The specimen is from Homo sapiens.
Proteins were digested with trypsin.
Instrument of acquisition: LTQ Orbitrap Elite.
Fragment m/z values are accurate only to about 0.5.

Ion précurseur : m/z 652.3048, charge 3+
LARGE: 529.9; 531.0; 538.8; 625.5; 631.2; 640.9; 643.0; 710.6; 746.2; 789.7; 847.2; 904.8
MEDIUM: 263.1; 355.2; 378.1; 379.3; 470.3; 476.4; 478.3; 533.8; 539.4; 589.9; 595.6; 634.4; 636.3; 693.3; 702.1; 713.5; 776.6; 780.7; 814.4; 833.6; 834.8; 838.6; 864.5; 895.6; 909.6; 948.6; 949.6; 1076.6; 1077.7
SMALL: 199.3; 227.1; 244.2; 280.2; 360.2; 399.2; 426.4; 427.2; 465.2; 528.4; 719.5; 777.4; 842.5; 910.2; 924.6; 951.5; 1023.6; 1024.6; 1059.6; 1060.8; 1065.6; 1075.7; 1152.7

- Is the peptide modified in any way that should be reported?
  Yes (oxidation on M1 and a heavy SILAC label on R17).

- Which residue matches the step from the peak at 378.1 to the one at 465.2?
  That is a gap of 87.1, so it matches serine (S) (residue mass 87.0).

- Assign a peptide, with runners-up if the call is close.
  M(ox)DDSALQLNHTANEFAR(+6)
Estimated confidence: 99%

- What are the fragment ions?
  263.1 b2
360.2 b3-H2O
378.1 b3
399.2 y3
465.2 b4
476.4 y8++
528.4 y4
589.9 y10++
631.2 b6-H2O
710.6 y12++
713.5 y6
746.2 y13++
789.7 y14++
814.4 y7
847.2 y15++
904.8 y16++
951.5 y8
1065.6 y9

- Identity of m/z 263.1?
  m/z 263.1 is due to b2, that is, the first 2 residues (MD), charge 1+.

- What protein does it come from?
  Sorting nexin-18 (SNX18, Q96RF0), residues 438 to 454.